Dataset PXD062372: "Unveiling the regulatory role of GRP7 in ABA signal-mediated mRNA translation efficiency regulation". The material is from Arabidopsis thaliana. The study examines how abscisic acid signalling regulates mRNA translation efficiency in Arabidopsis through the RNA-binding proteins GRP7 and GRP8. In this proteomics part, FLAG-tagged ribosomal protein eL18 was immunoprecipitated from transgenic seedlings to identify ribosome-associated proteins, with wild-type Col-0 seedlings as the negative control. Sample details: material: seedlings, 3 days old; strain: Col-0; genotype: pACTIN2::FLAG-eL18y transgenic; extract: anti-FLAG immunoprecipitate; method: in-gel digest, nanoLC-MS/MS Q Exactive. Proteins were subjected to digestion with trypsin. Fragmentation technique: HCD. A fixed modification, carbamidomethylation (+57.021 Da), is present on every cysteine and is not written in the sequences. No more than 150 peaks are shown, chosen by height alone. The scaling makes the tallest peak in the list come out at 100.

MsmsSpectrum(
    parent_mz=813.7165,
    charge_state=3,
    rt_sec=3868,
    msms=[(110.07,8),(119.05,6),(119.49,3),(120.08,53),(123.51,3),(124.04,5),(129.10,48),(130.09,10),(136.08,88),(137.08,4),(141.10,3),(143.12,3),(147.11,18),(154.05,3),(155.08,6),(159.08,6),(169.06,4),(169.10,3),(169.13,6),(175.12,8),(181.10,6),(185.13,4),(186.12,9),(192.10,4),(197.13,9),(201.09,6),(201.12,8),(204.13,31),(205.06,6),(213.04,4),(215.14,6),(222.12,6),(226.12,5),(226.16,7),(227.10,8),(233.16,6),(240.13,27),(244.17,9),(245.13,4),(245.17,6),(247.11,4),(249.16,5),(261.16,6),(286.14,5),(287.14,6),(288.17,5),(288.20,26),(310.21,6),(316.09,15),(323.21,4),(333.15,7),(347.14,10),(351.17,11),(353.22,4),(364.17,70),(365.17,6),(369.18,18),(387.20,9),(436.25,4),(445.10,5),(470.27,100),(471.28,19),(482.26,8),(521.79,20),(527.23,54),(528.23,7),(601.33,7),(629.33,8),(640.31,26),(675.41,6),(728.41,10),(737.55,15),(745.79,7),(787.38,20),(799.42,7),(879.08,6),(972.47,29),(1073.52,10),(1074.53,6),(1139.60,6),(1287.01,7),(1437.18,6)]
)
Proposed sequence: [Gln->pyro-Glu]-QKELFVAAEGM[Oxidation]YTGQFLYCGK - 99%
Mods: cyclisation to pyroglutamate on the N-terminus and oxidation on M11
Mass error: -0.4 ppm
Measured neutral mass: 2438.128 Da
Order not shown by the fragments: Q1-K2, A7-Y12, G14-Q15
Ion assignments:
- y1, 147.11
- y2, 204.13
- y3, 364.17
- y4, 527.23
- y5, 640.31
- y6, 787.38
- y8, 972.47
- y9, 1073.52
- b2, 240.13
- b3, 369.18
- b4, 482.26
- b5, 629.33
- b6, 728.41
- y1-H2O, 129.10
- y1-NH3, 130.09
- y2-H2O, 186.12
- y3-NH3, 347.14
- b2-H2O, 222.12
- b3-H2O, 351.17
- a5, 601.33
- internal TG, 159.08
- internal AE, 201.09
- internal GM[Oxidation], 205.06
- internal LF-CO, 233.16
- internal LF, 261.16
- internal TGQ, 287.14
- internal GQF, 333.15
- imm(F), 120.08
- imm(Y), 136.08
- imm(Y) isotope, 137.08
- y3 isotope, 365.17
- y4 isotope, 528.23